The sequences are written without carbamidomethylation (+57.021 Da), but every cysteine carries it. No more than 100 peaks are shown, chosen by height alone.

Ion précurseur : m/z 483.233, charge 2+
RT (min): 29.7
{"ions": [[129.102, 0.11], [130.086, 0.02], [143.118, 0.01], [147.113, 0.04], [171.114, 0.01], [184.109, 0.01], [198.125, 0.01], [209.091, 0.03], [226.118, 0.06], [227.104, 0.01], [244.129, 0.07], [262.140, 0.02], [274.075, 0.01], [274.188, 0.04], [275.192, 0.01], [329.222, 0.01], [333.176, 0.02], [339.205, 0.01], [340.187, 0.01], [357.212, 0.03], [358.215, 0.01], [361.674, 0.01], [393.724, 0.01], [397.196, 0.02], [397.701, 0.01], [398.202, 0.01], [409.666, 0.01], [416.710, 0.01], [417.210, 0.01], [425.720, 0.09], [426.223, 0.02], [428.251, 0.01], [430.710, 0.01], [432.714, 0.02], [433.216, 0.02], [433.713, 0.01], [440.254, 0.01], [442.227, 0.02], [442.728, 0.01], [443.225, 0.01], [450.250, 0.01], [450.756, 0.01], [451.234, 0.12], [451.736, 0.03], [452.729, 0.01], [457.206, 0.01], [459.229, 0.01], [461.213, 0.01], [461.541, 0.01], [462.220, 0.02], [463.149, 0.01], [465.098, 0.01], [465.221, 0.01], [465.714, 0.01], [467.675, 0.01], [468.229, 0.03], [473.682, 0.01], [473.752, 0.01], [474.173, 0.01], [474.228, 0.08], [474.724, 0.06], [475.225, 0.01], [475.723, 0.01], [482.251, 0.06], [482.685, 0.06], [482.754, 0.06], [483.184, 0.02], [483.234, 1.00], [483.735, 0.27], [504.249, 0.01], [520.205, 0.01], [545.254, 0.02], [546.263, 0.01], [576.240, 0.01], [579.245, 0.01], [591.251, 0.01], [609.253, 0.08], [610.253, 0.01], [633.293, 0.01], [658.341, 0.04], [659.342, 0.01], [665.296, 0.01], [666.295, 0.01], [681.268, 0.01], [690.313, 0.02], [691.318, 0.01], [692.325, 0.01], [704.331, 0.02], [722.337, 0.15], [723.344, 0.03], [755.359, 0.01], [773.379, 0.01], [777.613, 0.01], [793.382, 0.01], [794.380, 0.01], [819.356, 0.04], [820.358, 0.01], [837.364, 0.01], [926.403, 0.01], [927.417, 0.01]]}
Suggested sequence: DKIM(+15.99)EADK [0.99]
Chemical formula: C39H68N10O16S; Calculated mass: 964.4535 Da; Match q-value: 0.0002; Protein match: Pre-mRNA-splicing factor ATP-dependent RNA helicase-like protein cdc28 (cdc28, Q10752); Position in protein: 878-885; Taxon: Schizosaccharomyces pombe; Neutral mass: 964.451 Da
Peak labels: 147.113 y1, 262.140 y2, 333.176 y3, 462.220 y4, 609.253 y5, 722.337 y6, 361.674 y6(2+), 425.720 y7(2+), 244.129 b2, 357.212 b3, 504.249 b4, 633.293 b5, 704.331 b6, 819.356 b7, 129.102 y1-H2O, 130.086 y1-NH3, 545.254 y5-CH4SO, 658.341 y6-CH4SO, 393.724 y7-CH4SO(2+), 417.210 y7-NH3(2+), 226.118 b2-H2O, 227.104 b2-NH3, 339.205 b3-H2O, 340.187 b3-NH3, 440.254 b4-CH4SO, 755.359 b7-CH4SO, 329.222 a3, 451.234 parent-CH4SO(2+), 474.228 parent-H2O(2+), 474.724 parent-NH3(2+), 483.234 parent(2+), 463.149 internal M(+15.99)EAD, 358.215 b3+i, 426.223 y7(2+)+i, 451.736 parent-CH4SO(2+)+i, 475.225 parent-NH3(2+)+i, 475.723 parent-NH3(2+)+2i, 483.735 parent(2+)+i, 610.253 y5+i, 659.342 y6-CH4SO+i, 723.344 y6+i, 820.358 b7+i

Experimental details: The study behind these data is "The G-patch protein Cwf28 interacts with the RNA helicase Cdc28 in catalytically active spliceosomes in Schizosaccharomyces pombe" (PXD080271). organism=Schizosaccharomyces pombe. Experimental condition: strain: h- cwf28-TAP::KanMX4; genotype: Cwf28 C-terminally TAP-tagged; material: tandem affinity purification eluate from cells; treatment: bait: Cwf28-TAP; medium: YE + 5S, 32 °C; extract: tandem affinity purification, tryptic digest. Digestion protease: trypsin. MS2 spectra: HCD, acquired on LTQ Orbitrap Elite.